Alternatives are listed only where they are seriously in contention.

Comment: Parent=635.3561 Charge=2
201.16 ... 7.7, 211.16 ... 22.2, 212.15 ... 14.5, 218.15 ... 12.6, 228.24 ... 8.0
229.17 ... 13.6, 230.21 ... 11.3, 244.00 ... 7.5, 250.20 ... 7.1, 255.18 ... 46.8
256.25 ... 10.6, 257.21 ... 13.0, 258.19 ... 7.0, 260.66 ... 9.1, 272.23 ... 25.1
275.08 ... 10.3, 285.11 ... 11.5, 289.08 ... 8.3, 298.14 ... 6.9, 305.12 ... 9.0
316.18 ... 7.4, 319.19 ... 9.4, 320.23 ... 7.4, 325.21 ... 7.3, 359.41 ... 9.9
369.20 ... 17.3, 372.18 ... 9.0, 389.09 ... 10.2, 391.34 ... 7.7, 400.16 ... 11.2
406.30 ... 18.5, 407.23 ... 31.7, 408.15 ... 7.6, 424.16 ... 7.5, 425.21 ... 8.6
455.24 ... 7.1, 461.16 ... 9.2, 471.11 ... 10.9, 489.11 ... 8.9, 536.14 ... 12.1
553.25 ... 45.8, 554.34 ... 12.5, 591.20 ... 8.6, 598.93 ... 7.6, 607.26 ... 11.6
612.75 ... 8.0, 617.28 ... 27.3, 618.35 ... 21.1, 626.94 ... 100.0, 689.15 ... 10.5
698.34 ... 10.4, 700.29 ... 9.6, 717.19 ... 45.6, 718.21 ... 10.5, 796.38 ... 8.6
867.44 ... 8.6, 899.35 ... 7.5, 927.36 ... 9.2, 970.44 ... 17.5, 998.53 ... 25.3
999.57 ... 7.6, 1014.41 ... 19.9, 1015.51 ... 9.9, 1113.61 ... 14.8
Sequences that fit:
  RVFAGGEPLAPR (near certain, 99%)
Mods: none
Theoretical neutral mass: 1268.6990 Da
Precursor mass error: -1.0 ppm
Matched intensity: 34%
Backbone bonds with an ion: 6 of 11
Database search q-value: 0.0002
Order not shown by the fragments: A4-E7, P8-L9, P11-R12
Ion assignments: 228.24 [a2]; 255.18 [y2-17]; 272.23 [y2]; 325.21 [y3-18]; 553.25 [y5]; 554.34 [y5+i]; 700.29 [b7-17]; 717.19 [b7]; 718.21 [b7+i]; 796.38 [y8 or b8-18]; 867.44 [y9]; 899.35 [a9]; 927.36 [b9]; 998.53 [b10]; 999.57 [b10+i]; 1014.41 [y10]; 1015.51 [y10+i]; 1113.61 [y11]

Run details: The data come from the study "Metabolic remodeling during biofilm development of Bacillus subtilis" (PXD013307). The sample originates from Bacillus subtilis subsp. subtilis NCIB 3610 = ATCC 6051 = DSM 10. The sample was digested using trypsin. Note that fragmentation was by HCD. Fragment tolerance: 0.5 m/z.